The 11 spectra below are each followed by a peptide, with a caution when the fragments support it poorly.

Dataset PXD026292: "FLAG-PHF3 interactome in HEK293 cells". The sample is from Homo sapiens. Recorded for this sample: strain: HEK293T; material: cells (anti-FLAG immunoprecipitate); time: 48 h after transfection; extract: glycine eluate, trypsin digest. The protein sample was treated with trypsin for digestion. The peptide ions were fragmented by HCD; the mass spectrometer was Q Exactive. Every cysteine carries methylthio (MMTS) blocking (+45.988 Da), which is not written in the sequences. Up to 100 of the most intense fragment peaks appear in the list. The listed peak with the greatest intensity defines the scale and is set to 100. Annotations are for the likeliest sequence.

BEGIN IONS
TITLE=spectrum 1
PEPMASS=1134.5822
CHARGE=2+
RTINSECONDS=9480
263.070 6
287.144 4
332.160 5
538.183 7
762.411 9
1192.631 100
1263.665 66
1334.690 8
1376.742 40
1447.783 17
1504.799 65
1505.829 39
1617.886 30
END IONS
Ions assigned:
762.411  y7+
1192.631  y11+
1263.665  y12+
1376.742  y13+
1447.783  y14+
1504.799  y15+
1617.886  y16+
538.183  b5+
263.070  int. M[Oxidation]D
332.160  int. APY
Proposed peptides:
  STM[Oxidation]DSILGALAPYAVLSSSNVR, high
Precursor mass error: +1.4 ppm | Cleavage: one end was not made by the enzyme | Order not fixed by the main ion series: S1-S5, P12-V15, L16-R22

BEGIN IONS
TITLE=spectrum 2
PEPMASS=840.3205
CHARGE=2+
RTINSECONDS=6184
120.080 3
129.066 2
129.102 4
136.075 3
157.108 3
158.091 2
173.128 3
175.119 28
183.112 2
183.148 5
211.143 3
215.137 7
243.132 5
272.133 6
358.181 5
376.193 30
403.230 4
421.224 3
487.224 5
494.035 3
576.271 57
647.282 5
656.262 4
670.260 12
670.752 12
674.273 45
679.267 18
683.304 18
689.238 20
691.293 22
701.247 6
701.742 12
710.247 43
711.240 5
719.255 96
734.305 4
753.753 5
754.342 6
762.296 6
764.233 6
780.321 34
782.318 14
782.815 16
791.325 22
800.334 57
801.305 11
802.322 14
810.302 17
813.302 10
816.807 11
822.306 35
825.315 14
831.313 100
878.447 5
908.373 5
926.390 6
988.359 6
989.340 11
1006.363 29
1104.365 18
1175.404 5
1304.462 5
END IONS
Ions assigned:
175.119  y1+
376.193  y3+
576.271  y5+
691.293  y6+
719.255  y12++
243.132  b2+
989.340  b8+
1104.365  b9+
1175.404  b10+
157.108  y1-H2O+
158.091  y1-NH3+
272.133  y2-NH3+
358.181  y3-H2O+
487.224  y4-H2O+
674.273  y6-NH3+
710.247  y12-H2O++
215.137  a2+
831.313  p-H2O++
183.148  int. PL-CO
211.143  int. PL
136.075  Y immonium
Proposed peptides:
  IEPLGYCEDAESNR + a calcium ion in place of two protons (+37.947 Da) (site open), low

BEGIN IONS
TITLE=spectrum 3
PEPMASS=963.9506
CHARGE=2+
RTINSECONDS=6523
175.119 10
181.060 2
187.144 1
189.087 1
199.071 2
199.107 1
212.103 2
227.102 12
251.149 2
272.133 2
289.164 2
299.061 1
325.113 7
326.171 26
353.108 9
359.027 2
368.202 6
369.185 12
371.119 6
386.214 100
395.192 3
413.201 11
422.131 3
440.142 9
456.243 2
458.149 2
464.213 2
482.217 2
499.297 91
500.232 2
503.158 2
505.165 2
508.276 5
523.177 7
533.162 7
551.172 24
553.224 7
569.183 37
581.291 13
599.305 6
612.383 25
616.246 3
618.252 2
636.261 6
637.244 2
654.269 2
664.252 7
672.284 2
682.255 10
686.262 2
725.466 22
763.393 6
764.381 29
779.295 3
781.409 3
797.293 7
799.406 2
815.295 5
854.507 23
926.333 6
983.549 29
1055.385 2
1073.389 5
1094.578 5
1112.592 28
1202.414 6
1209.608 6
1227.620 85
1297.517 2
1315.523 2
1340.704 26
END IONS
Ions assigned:
175.119  y1+
289.164  y2+
386.214  y3+
499.297  y4+
612.383  y5+
725.466  y6+
854.507  y7+
983.549  y8+
1112.592  y9+
1227.620  y10+
1340.704  y11+
371.119  b4+
1073.389  b10+
1315.523  b12+
272.133  y2-NH3+
368.202  y3-H2O+
369.185  y3-NH3+
1094.578  y9-H2O+
1209.608  y10-H2O+
199.071  b2-H2O+
353.108  b4-H2O+
569.183  b6-H2O+
797.293  b8-H2O+
926.333  b9-H2O+
1055.385  b10-H2O+
189.087  a2+
212.103  int. PN
503.158  int. DEEE
Proposed peptides:
  ESGN[Ammonia-loss]DTIDEEELILPNR, moderate

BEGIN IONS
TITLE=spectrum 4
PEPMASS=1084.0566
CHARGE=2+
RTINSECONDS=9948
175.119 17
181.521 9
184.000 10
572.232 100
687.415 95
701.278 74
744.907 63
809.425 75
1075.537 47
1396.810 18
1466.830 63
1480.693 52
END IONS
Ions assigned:
175.119  y1+
687.415  y6+
1466.830  y13+
572.232  b5+
701.278  b6+
1480.693  b13+
1075.537  p-NH3++
Proposed peptides:
  SFSLDEPPLFIPDNIATIR and a sodium ion in place of a proton (+21.982 Da), position not fixed by the fragments, low

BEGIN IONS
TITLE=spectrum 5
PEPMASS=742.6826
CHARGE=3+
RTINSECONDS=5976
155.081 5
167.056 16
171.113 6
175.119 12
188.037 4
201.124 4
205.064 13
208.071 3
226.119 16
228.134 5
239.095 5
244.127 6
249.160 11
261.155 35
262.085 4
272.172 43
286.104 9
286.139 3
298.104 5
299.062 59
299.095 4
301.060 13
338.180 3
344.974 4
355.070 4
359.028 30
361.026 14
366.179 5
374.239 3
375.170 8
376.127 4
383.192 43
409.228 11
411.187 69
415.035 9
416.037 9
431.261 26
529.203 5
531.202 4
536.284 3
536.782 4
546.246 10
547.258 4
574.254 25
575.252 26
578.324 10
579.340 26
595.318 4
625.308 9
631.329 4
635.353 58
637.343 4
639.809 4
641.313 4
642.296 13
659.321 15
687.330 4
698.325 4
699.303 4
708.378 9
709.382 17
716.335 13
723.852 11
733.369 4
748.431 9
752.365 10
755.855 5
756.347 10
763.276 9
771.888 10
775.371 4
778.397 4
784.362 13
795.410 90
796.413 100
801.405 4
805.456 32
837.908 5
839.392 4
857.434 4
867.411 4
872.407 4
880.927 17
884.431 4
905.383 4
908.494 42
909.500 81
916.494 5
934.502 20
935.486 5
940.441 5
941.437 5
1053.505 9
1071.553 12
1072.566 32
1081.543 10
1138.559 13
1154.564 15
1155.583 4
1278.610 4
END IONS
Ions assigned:
261.155  y2+
374.239  y3+
431.261  y4+
578.324  y5+
635.353  y6+
748.431  y7+
805.456  y8+
934.502  y9+
1154.564  y11+
755.855  y15++
784.362  y16++
171.113  b2+
228.134  b3+
375.170  b4+
659.321  b7+
716.335  b8+
884.431  b10+
941.437  b11+
244.127  y2-NH3+
916.494  y9-H2O+
775.371  y16-H2O++
529.203  b6-NH3+
595.318  b7-CH4SO+
641.313  b7-H2O+
642.296  b7-NH3+
698.325  b8-H2O+
699.303  b8-NH3+
867.411  b10-NH3+
226.119  int. GPA
262.085  int. GM[Oxidation]G
376.127  int. GM[Oxidation]GN
Proposed peptides:
  GIGM[Oxidation]GNIGPAGMGM[Dioxidation]EGIGFGINK, high
Precursor mass error: -0.9 ppm | Order not fixed by the main ion series: G1-I2, G5-I7, P9-A10, G13-M14, N22-K23

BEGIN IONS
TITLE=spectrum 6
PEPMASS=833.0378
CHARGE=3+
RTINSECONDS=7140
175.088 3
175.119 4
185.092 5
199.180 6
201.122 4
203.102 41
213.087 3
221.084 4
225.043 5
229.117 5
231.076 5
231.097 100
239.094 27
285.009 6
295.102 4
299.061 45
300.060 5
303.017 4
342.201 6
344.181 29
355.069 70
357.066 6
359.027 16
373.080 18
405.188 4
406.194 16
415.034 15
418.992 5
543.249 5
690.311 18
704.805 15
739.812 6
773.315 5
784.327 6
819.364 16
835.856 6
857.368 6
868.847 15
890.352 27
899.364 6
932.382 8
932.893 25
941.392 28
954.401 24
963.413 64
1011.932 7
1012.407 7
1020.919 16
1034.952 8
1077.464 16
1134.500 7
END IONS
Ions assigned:
406.194  y4+
543.249  y5+
690.311  y6+
819.364  y7+
857.368  y15++
963.413  y17++
1020.919  y18++
1077.464  y19++
231.097  b2+
344.181  b3+
954.401  y17-H2O++
1011.932  y18-H2O++
1012.407  y18-NH3++
213.087  b2-H2O+
203.102  a2+
201.122  int. TV
229.117  int. LD
342.201  int. ILD
Proposed peptides:
  TEILDPDTLENQATVEFHSGDK + a calcium ion in place of two protons (+37.947 Da) (site open), low

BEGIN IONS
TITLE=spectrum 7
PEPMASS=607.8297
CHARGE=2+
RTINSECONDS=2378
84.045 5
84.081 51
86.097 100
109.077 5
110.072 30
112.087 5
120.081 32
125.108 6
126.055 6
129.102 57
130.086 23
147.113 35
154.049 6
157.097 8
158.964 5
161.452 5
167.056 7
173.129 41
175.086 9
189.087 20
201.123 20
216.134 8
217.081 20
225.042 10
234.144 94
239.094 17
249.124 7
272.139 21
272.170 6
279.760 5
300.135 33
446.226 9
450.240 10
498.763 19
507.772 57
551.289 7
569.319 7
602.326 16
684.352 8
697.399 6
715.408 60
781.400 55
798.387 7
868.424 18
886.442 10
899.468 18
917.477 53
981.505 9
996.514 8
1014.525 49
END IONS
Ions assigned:
147.113  y1+
234.144  y2+
446.226  y4+
602.326  y5+
715.408  y6+
917.477  y7+
1014.525  y8+
507.772  y8++
551.289  y9++
201.123  b2+
981.505  b8+
129.102  y1-H2O+
130.086  y1-NH3+
216.134  y2-H2O+
697.399  y6-H2O+
899.468  y7-H2O+
450.240  y7-H2O++
996.514  y8-H2O+
498.763  y8-H2O++
173.129  a2+
272.139  int. PW[Oxidation]-CO
300.135  int. PW[Oxidation]
569.319  int. PW[Oxidation]IR
781.400  int. PW[Oxidation]IRPD
84.081  K-NH3 immonium
86.097  L/I immonium
112.087  R-NH3 immonium
Proposed peptides:
  LSPW[Oxidation]IRPDSK, moderate

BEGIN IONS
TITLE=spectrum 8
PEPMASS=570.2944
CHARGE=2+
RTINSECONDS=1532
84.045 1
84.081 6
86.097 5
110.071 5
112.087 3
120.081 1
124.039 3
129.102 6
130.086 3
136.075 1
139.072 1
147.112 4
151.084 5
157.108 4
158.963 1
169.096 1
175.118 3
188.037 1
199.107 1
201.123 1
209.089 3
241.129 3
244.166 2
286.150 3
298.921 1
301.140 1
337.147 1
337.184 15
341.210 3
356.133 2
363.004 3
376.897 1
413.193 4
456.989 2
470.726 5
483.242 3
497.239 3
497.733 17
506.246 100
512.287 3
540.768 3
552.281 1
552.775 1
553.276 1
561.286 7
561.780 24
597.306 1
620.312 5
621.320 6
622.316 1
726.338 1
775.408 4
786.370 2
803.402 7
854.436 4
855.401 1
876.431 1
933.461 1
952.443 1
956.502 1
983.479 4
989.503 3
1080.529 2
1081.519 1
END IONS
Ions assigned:
147.112  y1+
854.436  y7+
983.479  y8+
286.150  b2+
413.193  b6++
497.239  b8++
129.102  y1-H2O+
130.086  y1-NH3+
201.123  y2-NH3+
483.242  y8-H2O++
561.286  p-H2O++
561.780  p-NH3++
84.045  E-H2O immonium
84.081  K-NH3 immonium
86.097  L/I immonium
112.087  R-NH3 immonium
120.081  F immonium
Proposed peptides:
  REFIQEPAK, carrying a sodium ion in place of a proton (+21.982 Da) at an undetermined site, very low

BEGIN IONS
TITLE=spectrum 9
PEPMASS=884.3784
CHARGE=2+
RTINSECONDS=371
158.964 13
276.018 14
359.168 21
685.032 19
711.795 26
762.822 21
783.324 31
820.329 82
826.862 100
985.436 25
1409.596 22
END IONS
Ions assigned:
783.324  y7+
1409.596  y14+
826.862  y16++
359.168  b3+
985.436  b10+
Proposed peptides:
  DSRPSQAAGDNQGDEAK, carrying a sodium ion in place of a proton (+21.982 Da) at an undetermined site, low

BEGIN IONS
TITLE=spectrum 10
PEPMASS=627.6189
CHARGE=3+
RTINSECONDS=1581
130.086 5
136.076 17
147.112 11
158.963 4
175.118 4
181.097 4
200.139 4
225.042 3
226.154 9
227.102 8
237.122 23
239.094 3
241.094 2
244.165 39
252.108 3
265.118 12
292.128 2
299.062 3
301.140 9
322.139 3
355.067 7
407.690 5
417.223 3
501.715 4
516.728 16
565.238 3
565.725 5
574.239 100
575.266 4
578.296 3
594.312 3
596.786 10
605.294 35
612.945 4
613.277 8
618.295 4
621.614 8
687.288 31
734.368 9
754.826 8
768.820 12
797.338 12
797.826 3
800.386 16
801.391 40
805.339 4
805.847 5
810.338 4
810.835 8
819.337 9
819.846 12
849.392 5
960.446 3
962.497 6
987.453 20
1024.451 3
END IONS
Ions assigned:
147.112  y1+
244.165  y2+
734.368  y6+
849.392  y7+
805.847  y12++
407.690  b6++
516.728  b7++
574.239  b8++
687.288  b10++
768.820  b11++
819.337  b12++
130.086  y1-NH3+
226.154  y2-H2O+
797.338  b6-NH3+
565.238  b8-H2O++
565.725  b8-NH3++
810.338  b12-H2O++
810.835  b12-NH3++
621.614  p-H2O+++
227.102  int. PE
237.122  int. YT-CO
265.118  int. YT
136.076  Y immonium
819.846  b12++ isotope
Proposed peptides:
  RNREEEW[Dioxidation]DPEYTPK, high
Precursor mass error: +0.6 ppm | Order not fixed by the main ion series: R1-N2, R3-E6, P9-E10

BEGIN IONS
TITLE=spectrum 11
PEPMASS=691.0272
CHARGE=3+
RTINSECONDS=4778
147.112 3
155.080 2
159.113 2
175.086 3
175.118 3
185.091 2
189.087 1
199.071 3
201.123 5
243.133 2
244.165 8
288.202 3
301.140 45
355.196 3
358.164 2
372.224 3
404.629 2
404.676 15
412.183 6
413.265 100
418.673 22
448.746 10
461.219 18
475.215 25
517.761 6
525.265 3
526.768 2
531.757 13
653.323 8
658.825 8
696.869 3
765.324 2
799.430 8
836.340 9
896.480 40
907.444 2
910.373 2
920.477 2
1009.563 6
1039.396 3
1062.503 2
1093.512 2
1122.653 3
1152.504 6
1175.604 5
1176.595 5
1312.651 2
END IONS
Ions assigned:
147.112  y1+
244.165  y2+
372.224  y3+
799.430  y7+
896.480  y8+
448.746  y8++
1009.563  y9+
1122.653  y10+
836.340  b8+
418.673  b8++
475.215  b9++
1062.503  b10+
531.757  b10++
355.196  y3-NH3+
412.183  int. PGEQ
525.265  int. PGEQI
653.323  int. PGEQIQ
Proposed peptides:
  GN[Deamidated]GHFQGHLLLPGEQIQPK, moderate